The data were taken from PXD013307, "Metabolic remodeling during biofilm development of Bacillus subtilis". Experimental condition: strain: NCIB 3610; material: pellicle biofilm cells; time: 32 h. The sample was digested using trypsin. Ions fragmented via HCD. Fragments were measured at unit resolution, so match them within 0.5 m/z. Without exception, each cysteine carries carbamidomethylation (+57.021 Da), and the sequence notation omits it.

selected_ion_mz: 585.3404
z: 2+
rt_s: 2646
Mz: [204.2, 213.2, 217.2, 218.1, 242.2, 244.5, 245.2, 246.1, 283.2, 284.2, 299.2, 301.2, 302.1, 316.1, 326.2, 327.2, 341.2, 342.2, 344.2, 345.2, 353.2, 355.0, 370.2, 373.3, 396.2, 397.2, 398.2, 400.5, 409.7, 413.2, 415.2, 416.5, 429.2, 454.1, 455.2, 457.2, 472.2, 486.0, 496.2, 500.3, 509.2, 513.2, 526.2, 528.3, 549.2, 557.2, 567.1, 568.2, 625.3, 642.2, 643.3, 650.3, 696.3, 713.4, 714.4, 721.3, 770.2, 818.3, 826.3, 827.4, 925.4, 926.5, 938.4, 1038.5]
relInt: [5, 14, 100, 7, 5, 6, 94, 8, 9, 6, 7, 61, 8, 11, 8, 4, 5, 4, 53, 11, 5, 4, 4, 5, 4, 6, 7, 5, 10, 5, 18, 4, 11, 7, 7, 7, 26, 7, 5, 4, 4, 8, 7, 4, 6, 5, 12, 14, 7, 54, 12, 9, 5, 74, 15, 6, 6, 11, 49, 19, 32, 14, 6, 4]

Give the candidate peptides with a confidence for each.
#1 MLVIAGLGNPGK | 99%

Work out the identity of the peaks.
204.2 -> y_2, 217.2 -> a_2, 245.2 -> b_2, 283.2 -> y_3-H2O, 301.2 -> y_3, 316.1 -> a_3, 326.2 -> b_3-H2O, 344.2 -> b_3, 397.2 -> y_4-H2O, 398.2 -> y_4-NH3, 415.2 -> y_4, 429.2 -> a_4, 454.1 -> y_5-H2O, 455.2 -> y_5-NH3, 457.2 -> b_4, 472.2 -> y_5, 500.3 -> a_5, 528.3 -> b_5, 567.1 -> b_6-H2O or y_6-H2O, 625.3 -> y_7-NH3, 642.2 -> y_7, 643.3 -> y_7 iso1, 696.3 -> y_8-NH3, 713.4 -> y_8, 714.4 -> y_8 iso1, 826.3 -> y_9, 827.4 -> y_9 iso1, 925.4 -> y_10, 926.5 -> y_10 iso1, 1038.5 -> y_11

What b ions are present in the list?
b2, b3, b4 and b5.

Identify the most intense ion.
You are looking at a_2 at m/z 217.2, which corresponds to the first 2 residues (ML), charge 1+, minus CO.